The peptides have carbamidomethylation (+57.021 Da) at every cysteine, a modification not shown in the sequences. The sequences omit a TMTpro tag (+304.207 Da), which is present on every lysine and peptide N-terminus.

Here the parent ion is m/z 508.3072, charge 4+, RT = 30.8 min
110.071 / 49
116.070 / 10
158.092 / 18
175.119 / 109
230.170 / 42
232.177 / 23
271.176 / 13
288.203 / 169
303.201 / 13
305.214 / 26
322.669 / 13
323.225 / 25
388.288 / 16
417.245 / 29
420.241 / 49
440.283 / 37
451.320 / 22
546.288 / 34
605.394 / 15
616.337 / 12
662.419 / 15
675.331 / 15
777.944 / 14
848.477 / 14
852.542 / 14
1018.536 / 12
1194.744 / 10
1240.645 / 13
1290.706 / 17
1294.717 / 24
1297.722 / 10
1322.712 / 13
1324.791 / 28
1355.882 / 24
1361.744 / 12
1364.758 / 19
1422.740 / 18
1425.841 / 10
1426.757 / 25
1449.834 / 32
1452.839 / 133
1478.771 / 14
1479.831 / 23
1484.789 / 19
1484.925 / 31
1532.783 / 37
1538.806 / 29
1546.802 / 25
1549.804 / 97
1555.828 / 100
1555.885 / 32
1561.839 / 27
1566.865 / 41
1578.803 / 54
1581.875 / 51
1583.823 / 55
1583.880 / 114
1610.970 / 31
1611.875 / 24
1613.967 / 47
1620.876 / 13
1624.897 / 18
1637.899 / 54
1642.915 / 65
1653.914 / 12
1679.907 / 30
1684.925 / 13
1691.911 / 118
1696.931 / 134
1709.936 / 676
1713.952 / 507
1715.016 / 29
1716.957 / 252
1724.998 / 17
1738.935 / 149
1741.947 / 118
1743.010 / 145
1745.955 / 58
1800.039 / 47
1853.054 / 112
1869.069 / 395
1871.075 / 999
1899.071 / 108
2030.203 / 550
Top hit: DKAKEEELR (very likely)
Modifications: only the fixed ones
Calculated mass: 2029.1989 Da
Intensity explained: 20%
Bond coverage: 7 of 8
Stretches of unproven order: A3-K4
Labelled peaks:
mz,ion
158.09,y1-NH3+
175.12,y1+
271.18,y2-NH3+
288.20,y2+
305.21,whole tag
417.25,y3+
420.24,b1+
546.29,y4+
675.33,y5+
852.54,b2+
1355.88,b4+
1484.93,b5+
1610.97,y8+
1613.97,b6+
1715.02,a7+
1725.00,b7-H2O+
1743.01,b7+
2030.20,parent+

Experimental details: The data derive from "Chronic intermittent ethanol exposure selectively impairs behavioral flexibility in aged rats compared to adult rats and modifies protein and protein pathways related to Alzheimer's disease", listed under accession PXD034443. The sample comes from Rattus norvegicus. Sample details: material: hippocampus; time: aged (70 weeks old at start); tmt mix: ethanol gavage and water gavage rats; fraction: 1. The peptides result from digestion with trypsin. Instrument used: Q Exactive HF.